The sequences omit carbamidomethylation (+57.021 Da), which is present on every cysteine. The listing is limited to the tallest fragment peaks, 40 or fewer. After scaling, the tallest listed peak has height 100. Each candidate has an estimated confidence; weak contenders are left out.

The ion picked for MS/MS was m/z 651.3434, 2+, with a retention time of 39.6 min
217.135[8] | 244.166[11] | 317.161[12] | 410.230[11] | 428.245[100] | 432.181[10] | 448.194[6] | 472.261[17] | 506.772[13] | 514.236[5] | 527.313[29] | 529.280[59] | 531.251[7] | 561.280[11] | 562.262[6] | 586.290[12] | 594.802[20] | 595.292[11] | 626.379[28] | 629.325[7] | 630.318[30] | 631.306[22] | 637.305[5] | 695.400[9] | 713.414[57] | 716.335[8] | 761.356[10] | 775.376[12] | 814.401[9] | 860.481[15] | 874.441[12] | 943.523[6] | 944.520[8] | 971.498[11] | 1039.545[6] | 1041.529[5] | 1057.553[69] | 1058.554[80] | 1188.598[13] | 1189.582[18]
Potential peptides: {"IMNT[Dehydrated]FSVVPSPK": "90%"}
Modified residues: dehydration on T4; Chemical formula: C60H96N14O16S; Precursor mass error: -9.7 ppm; Share of listed intensity explained: 75%; Backbone bonds with an ion: 10 of 11; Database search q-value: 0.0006; Precursor neutral mass: 1300.672 Da; Stretches of unproven order: P11-K12
Fragment ions: y(2) (244.166) | y(4) (428.245) | y(5) (527.313) | y(6) (626.379) | y(7) (713.414) | y(8) (860.481) | y(9) (943.523) | y(9)(2+) (472.261) | y(10) (1057.553) | y(10)(2+) (529.280) | y(11) (1188.598) | y(11)(2+) (594.802) | b(7) (775.376) | b(8) (874.441) | b(9) (971.498) | y(4)-18 (410.230) | y(7)-18 (695.400) | y(10)-18 (1039.545) | y(11)-17(2+) (586.290) | a(2) (217.135) | int. NT[Dehydrated]FS (432.181) | y(10) isotope (1058.554)

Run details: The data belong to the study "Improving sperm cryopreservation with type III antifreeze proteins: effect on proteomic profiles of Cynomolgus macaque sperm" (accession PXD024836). The sample: organism: Macaca fascicularis; material: sperm. Cleaved with trypsin. Tandem mass spectra were obtained on timsTOF Pro.